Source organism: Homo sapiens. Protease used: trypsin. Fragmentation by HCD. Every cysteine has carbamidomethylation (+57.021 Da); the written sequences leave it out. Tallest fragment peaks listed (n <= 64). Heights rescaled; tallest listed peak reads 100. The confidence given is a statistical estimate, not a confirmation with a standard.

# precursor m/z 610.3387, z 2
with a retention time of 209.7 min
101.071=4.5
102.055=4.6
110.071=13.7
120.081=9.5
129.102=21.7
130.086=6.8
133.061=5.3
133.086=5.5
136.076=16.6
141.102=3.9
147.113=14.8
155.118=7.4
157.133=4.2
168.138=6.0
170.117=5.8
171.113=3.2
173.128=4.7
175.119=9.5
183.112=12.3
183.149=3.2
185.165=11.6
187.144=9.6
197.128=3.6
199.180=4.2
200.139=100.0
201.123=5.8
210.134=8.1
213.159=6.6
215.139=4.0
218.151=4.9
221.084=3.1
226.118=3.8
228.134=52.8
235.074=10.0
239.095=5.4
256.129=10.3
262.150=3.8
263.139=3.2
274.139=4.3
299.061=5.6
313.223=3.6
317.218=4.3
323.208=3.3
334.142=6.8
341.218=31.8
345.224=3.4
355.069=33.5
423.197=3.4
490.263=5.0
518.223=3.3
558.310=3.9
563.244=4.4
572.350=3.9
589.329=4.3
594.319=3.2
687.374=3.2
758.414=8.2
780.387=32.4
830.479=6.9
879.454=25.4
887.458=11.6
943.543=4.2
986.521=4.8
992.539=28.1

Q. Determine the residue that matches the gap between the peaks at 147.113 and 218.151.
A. The observed gap, 71.038, agrees with the residue mass of alanine (A), 71.037.

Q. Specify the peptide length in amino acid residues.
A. The peptide has 11 residues.

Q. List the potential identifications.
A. {"NILVGENYVAK": "99%"}

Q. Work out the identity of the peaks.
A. {"102.055": "immonium E", "129.102": "y1-H2O", "130.086": "y1-NH3", "136.076": "immonium Y", "147.113": "y1", "171.113": "internal-VA", "185.165": "internal-LV-CO", "200.139": "a2", "201.123": "y2-NH3", "213.159": "internal-LV", "218.151": "y2", "228.134": "b2", "263.139": "internal-YV", "313.223": "a3", "317.218": "y3", "323.208": "b3-H2O", "341.218": "b3", "594.319": "y5", "780.387": "y7", "879.454": "y8", "992.539": "y9"}